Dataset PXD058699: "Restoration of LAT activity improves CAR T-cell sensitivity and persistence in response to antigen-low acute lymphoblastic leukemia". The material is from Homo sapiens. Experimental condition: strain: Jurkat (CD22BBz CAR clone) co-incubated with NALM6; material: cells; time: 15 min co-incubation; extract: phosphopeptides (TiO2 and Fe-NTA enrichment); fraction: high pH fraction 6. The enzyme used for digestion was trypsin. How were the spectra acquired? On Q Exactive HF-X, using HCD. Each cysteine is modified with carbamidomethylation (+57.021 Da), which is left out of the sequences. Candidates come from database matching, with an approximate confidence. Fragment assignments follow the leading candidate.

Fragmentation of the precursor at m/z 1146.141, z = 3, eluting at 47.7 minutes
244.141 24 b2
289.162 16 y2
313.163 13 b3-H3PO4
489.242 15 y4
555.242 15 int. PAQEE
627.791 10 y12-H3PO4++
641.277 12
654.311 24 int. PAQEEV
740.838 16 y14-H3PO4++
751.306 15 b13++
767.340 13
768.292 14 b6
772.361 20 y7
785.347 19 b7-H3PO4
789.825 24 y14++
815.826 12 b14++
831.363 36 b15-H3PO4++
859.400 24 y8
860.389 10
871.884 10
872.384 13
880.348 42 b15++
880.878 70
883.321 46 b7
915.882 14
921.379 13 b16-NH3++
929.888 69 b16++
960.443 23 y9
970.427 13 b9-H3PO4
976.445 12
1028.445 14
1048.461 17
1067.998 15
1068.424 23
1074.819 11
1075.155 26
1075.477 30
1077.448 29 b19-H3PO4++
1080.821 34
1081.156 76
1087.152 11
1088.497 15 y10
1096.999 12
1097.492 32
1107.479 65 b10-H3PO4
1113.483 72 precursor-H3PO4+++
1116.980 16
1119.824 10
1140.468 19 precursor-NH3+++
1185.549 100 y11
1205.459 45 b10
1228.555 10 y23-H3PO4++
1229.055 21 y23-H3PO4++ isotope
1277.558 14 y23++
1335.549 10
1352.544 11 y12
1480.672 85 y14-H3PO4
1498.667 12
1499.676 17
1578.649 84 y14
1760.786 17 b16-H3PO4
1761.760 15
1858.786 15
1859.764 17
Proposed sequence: RSS[+79.9663]EEVDGQHPAQEEVPES[+79.9663]PQTSGPEAENR
Match probability: 0.75
Other contenders: RS[+79.9663]SEEVDGQHPAQEEVPES[+79.9663]PQTSGPEAENR (prob. 0.20)
From protein: CapZ-interacting protein (RCSD1, Q6JBY9); Taxon: Homo sapiens